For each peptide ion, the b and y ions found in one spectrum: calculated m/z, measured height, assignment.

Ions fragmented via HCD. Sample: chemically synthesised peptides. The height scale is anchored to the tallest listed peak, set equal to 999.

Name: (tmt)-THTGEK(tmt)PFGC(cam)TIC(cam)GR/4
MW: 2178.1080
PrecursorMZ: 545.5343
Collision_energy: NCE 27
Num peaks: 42
175.119 20 y1
196.589 20 y3^2
232.140 60 y2
234.642 130 b2^2
253.131 50 y4^2
285.166 210 b3^2
303.655 30 y5^2
313.677 90 b4^2
331.218 30 b1
371.554 889 b6^3
378.198 210 b5^2
383.670 70 y6^2
392.171 440 y3
403.905 150 b7^3
412.181 20 y7^2
452.927 310 b8^3
468.277 320 b2
471.935 220 b9^3
475.583 30 y10^3
485.715 10 y8^2
505.255 260 y4
525.278 270 b10^3
534.242 549 y9^2
556.827 999 b6^2
558.961 160 b11^3
569.324 20 b3
571.287 120 y13^3
596.655 30 b12^3
606.303 280 y5
678.887 60 b8^2
707.398 80 b9^2
712.871 100 y10^2
755.389 20 b5
766.333 80 y6
777.392 60 y11^2
787.414 50 b10^2
805.903 180 y12^2
823.355 190 y7
837.937 40 b11^2
856.427 70 y13^2
970.423 70 y8
1067.476 110 y9

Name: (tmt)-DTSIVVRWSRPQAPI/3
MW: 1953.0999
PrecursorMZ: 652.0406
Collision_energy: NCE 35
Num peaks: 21
132.102 29 y1
229.155 999 y2
300.192 128 y3
345.197 157 b1
446.245 43 b2
500.803 171 b7^2
525.303 86 y5
533.277 200 b3
593.843 57 b8^2
637.359 200 b9^2
646.361 742 b4
681.404 43 y6
715.409 128 b10^2
745.429 271 b5
754.938 71 y13^2
763.936 100 b11^2
768.436 143 y7
805.462 442 y14^2
844.498 114 b6
863.484 57 b13^2
954.516 185 y8

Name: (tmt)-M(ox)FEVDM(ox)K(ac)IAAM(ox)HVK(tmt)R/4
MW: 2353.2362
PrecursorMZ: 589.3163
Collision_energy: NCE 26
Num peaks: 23
175.119 10 y1
353.209 20 y7^3
377.206 30 b1
390.904 30 y8^3
447.606 40 y9^3
458.273 20 y5^2
493.792 120 y6^2
496.618 200 y10^3
524.274 50 b2
529.311 989 y7^2
534.960 180 y11^3
567.983 60 y12^3
585.853 999 y8^2
592.780 100 b7^2
653.317 190 b3
670.905 380 y9^2
744.423 60 y10^2
752.385 140 b4
801.937 110 y11^2
851.471 10 y12^2
867.412 130 b5
1014.447 60 b6
1184.553 30 b7

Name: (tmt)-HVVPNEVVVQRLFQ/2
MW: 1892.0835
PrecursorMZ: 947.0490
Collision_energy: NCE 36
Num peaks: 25
147.076 70 y1
294.145 40 y2
367.229 929 b1
466.298 999 b2
502.790 80 b7^2
552.324 50 b8^2
563.330 30 y4
565.366 709 b3
601.858 10 b9^2
691.389 40 y5
743.938 60 b11^2
790.457 50 y6
800.480 20 b12^2
874.014 50 b13^2
889.525 50 y7
905.504 80 b6
988.594 100 y8
1004.573 60 b7
1103.641 60 b8
1117.636 20 y9
1202.709 30 b9
1231.679 30 y10
1328.732 779 y11
1427.801 260 y12
1526.869 170 y13

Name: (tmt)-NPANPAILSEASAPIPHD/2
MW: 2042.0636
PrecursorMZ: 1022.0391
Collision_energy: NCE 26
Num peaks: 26
271.104 60 y2
344.213 200 b1
368.156 999 y3
512.303 40 b3
578.293 260 y5
626.346 180 b4
649.330 40 y6
723.399 10 b5
736.362 30 y7
794.436 40 b6
807.400 40 y8
850.436 20 y17^2
907.520 110 b7
936.442 10 y9
955.520 100 b17^2
1020.604 70 b8
1107.636 20 b9
1136.558 30 y11
1236.679 40 b10
1307.716 40 b11
1394.748 50 b12
1417.732 60 y14
1465.785 130 b13
1531.775 10 y15
1675.922 150 b15
1699.865 40 y17

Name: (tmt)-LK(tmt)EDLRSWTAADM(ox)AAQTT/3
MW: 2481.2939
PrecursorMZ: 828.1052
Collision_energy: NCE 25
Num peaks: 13
120.066 105 y1
221.113 368 y2
349.172 158 y3
472.794 315 b4^2
743.943 105 b8^2
829.985 105 b10^2
865.504 105 b11^2
923.017 421 b12^2
944.582 158 b4
996.535 263 b13^2
1032.053 473 b14^2
1067.572 999 b15^2
1131.601 631 b16^2